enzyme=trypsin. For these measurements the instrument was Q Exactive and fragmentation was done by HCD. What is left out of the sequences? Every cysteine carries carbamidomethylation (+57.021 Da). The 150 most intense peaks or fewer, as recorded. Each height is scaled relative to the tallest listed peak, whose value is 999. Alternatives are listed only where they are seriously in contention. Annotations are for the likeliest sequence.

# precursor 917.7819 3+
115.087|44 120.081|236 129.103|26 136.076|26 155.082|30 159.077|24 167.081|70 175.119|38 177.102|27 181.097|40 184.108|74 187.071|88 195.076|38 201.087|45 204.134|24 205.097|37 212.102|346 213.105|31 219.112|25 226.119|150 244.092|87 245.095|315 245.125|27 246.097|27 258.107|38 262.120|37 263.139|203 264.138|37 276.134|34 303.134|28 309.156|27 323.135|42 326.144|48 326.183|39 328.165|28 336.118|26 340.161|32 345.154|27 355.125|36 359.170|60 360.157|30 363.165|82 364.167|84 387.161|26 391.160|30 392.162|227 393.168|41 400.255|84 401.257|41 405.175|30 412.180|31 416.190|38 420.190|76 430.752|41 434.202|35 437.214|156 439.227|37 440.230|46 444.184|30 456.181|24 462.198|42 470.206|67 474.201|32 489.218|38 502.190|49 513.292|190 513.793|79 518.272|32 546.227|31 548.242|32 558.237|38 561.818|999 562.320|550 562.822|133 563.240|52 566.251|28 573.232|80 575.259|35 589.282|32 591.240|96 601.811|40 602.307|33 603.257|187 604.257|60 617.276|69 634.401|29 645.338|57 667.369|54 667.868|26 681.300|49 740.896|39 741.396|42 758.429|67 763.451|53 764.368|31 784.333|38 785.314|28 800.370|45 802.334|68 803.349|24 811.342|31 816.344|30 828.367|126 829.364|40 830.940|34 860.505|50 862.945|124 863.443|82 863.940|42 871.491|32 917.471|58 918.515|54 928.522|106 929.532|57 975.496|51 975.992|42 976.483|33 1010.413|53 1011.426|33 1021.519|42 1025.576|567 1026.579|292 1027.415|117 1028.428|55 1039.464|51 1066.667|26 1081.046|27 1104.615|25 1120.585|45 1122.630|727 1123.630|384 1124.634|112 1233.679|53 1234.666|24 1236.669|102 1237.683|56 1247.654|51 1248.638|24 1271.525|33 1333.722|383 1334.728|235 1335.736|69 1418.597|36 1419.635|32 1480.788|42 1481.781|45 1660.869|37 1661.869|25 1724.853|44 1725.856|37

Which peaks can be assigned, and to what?
120.081  imm(F)
155.082  PG internal
159.077  a2
177.102  GF-CO internal
184.108  PN-CO internal
187.071  b2
201.087  AE internal
205.097  GF internal
212.102  PN internal
213.105  PN internal iso1
219.112  FA internal
226.119  PQ internal
244.092  b3
245.095  PM(+15.99) internal
246.097  PM(+15.99) internal iso1
263.139  y2
276.134  GFA internal
309.156  PNP internal
340.161  NPQ internal
359.170  FPN internal
363.165  a4
391.160  b4
392.162  PM(+15.99)F internal
393.168  PM(+15.99)F internal iso1
405.175  EGFA internal
412.180  AEPN internal
434.202  a5
437.214  PNPQ internal
444.184  b5-H2O
462.198  b5
470.206  PQPM(+15.99) internal
489.218  PM(+15.99)FP internal
513.292  y9++
513.793  y9++ iso1
561.818  y10++
562.320  y10++ iso1
562.822  y10++ iso2
573.232  b6-H2O
591.240  b6
603.257  PM(+15.99)FPN internal
604.257  PM(+15.99)FPN internal iso1
617.276  PQPM(+15.99)F internal
634.401  PPGLLR internal
645.338  y5
667.369  y12++
667.868  y12++ iso1
681.300  PNPQPM(+15.99) internal
740.896  y13++
741.396  y6-NH3
785.314  b8-NH3
802.334  b8
830.940  y15-CH4SO++
862.945  y15++
863.443  y15++ iso1
863.940  y15++ iso2
928.522  y8
929.532  y8 iso1
975.496  y17++
975.992  y17++ iso1
1010.413  b10-NH3
1025.576  y9
1026.579  y9 iso1
1081.046  y19++
1104.615  y10-H2O
1122.630  y10
1123.630  y10 iso1
1124.634  y10 iso2
1236.669  y11
1237.683  y11 iso1
1271.525  b12
1333.722  y12
1334.728  y12 iso1
1335.736  y12 iso2
1418.597  b13
1480.788  y13
1481.781  y13 iso1

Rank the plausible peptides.
GEGFAEPNPQPM(+15.99)FPNPPGLLRPEPF
Match confidence: high